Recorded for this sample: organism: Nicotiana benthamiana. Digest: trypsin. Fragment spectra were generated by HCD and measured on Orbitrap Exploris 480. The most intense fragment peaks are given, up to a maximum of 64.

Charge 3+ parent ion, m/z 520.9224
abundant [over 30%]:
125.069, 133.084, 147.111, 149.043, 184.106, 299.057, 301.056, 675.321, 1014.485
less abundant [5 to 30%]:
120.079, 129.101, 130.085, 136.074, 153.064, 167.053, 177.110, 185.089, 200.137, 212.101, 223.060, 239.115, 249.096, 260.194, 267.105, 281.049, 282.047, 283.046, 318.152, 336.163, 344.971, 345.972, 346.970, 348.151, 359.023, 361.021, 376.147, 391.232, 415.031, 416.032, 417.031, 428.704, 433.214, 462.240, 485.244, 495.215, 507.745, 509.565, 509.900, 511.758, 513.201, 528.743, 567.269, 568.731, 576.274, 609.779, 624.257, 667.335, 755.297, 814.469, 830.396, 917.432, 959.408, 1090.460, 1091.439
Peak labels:
  120.079 Imm-F
  129.101 y1-18
  130.085 y1-17
  136.074 Imm-Y
  147.111 y1
  184.106 a2
  212.101 b2
  260.194 y2
  318.152 int. PTH-18
  336.163 int. PTH
  348.151 int. PSY
  391.232 y3
  433.214 int. PPTH
  495.215 int. PSYF
  507.745 y8^2+
  567.269 y9-18^2+
  576.274 y9^2+
  624.257 int. PSYFE
  667.335 y5
  675.321 y11^2+
  755.297 int. PSYFEM
  830.396 y6
  917.432 y7
  1014.485 y8
Possible peptides: {"NPPTHPSYFEMIK": "99%"}
Molecular formula: C72H105N17O20S
Calculated monoisotopic mass: 1559.7442 Da
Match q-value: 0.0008
Measured neutral mass: 1559.745 Da